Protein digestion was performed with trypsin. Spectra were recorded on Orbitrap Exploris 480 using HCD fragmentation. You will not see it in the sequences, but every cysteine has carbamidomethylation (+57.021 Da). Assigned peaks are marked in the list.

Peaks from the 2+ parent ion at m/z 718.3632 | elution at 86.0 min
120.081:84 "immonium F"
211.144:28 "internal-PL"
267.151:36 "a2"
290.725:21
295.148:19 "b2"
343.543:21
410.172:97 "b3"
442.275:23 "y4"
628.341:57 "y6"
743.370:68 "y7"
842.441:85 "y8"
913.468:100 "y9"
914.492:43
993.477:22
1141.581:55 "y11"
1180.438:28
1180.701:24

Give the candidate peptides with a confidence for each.
FFDIAVDGEPLGR
Estimated confidence: 0.99

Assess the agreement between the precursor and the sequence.
The m/z should be 718.3644 in theory, so the error is -1.7 ppm.

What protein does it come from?
Peptidyl-prolyl cis-trans isomerase A (PPIA, P62937), residues 7 to 19.